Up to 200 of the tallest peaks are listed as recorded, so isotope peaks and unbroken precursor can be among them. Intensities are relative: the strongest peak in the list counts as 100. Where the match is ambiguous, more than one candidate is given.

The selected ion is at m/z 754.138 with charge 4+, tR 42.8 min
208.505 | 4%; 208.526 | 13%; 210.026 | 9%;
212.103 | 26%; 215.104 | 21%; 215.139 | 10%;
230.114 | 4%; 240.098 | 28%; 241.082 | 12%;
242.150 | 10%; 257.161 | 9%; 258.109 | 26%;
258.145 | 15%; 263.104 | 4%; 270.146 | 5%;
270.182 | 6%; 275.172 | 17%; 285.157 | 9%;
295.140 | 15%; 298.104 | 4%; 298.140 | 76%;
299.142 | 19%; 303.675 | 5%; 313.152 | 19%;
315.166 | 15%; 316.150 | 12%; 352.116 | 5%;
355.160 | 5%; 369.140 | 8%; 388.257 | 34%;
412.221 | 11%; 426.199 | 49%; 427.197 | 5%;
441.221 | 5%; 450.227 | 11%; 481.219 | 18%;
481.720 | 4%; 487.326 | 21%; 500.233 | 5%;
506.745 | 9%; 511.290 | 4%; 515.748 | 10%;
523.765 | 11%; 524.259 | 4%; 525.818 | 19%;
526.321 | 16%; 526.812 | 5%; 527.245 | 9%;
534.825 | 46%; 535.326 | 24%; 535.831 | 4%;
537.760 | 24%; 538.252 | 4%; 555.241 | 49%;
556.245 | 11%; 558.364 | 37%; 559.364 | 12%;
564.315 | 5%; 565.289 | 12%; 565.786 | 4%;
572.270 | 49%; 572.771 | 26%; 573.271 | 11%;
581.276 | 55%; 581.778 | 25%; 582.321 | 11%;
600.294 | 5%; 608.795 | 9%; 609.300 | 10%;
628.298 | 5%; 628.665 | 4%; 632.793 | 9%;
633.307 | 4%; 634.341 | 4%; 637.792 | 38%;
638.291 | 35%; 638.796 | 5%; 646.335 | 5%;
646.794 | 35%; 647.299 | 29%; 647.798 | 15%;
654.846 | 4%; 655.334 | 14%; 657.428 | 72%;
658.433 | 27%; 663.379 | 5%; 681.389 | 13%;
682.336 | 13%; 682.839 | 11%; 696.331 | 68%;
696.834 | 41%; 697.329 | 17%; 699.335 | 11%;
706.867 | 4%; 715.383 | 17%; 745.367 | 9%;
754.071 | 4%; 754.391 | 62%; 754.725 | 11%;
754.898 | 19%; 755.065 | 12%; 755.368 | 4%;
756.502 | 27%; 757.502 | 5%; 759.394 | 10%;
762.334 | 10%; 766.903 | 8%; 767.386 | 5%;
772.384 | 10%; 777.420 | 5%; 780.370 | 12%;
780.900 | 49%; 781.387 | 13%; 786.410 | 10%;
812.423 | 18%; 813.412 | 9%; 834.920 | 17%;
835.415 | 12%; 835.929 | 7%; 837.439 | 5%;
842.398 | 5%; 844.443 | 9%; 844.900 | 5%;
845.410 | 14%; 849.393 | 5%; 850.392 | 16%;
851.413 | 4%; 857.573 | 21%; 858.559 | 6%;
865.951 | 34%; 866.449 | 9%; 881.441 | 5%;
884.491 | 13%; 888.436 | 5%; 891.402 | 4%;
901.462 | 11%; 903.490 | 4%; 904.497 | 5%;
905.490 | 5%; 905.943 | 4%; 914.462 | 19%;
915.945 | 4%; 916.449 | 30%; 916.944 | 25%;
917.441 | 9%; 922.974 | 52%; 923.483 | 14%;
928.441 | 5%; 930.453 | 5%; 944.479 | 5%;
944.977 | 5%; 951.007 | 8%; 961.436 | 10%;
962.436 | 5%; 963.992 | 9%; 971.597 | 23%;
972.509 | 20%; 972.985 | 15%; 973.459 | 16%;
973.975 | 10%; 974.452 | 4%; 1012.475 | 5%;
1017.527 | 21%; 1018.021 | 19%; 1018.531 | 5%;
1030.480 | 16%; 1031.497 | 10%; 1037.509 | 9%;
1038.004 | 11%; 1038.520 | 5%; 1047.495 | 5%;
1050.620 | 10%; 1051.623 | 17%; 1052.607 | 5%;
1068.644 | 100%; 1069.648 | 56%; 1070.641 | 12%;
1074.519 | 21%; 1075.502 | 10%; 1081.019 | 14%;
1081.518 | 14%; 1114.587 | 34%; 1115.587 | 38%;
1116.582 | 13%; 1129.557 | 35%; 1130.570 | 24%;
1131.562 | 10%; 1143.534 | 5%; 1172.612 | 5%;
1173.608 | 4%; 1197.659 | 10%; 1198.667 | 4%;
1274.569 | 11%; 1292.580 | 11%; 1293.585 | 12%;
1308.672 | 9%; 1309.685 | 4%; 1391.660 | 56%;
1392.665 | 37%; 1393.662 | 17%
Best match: FDPHQHQAISMVPAEQEPNTVVAVLQK (high, 99%)
Bonds covered: 17 of 26
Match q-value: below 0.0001
Precursor neutral mass: 3012.523 Da
Matched peaks: 275.172 y2; 388.257 y3; 487.326 y4; 558.364 y5; 657.428 y6; 756.502 y7; 971.597 y9; 1068.644 y10; 534.825 y10++; 663.379 y12++; 263.104 b2; 762.334 b6; 961.436 b8; 481.219 b8++; 1074.519 b9; 537.760 b9++; 581.276 b10++; 1292.580 b11; 646.794 b11++; 1391.660 b12; 696.331 b12++; 780.370 b14++; 844.900 b15++; 973.459 b17++; 257.161 y2-H2O; 258.145 y2-NH3; 1050.620 y10-H2O; 1051.623 y10-NH3; 525.818 y10-H2O++; 1143.534 b10-H2O; 572.270 b10-H2O++; 1274.569 b11-H2O; 637.792 b11-H2O++; 212.103 PN internal; 230.114 EQ-CO internal; 240.098 EQ-H2O internal; 242.150 LQ internal; 258.109 EQ internal; 270.182 VVA internal; 295.140 PNT-H2O internal; 298.140 PAE internal; 313.152 PNT internal; 315.166 NTV internal; 355.160 QEP internal; 412.221 PNTV internal; 426.199 PAEQ internal; 511.290 PNTVV internal; 555.241 PAEQE internal; 628.298 PHQHQ internal; 699.335 PHQHQA internal; 299.142 PAE internal M+1; 481.720 b8++ M+1; 526.321 y10-H2O++ M+1; 535.326 y10++ M+1; 535.831 y10++ M+2; 556.245 PAEQE internal M+1; 559.364 y5 M+1; 572.771 b10-H2O++ M+1; 573.271 b10-H2O++ M+2; 581.778 b10++ M+1; 638.291 b11-H2O++ M+1; 638.796 b11-H2O++ M+2; 647.299 b11++ M+1; 647.798 b11++ M+2; 658.433 y6 M+1; 696.834 b12++ M+1; 757.502 y7 M+1; 962.436 b8 M+1; 1069.648 y10 M+1; 1293.585 b11 M+1; 1392.665 b12 M+1; 1393.662 b12 M+2

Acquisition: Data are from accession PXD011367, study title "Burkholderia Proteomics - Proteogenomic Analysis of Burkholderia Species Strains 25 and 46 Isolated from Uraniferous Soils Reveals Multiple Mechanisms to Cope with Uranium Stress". Species of origin: Burkholderia sp. H5.7(2011). Experimental condition: strain: SRS-46; genome: SAMN08567954; material: cells; treatment: uranyl nitrate; dose: 1000 µM uranium; time: 1 day; medium: 4 M medium with 0.04% yeast extract. Peptides were generated by digestion with trypsin. Source instrument: Q Exactive.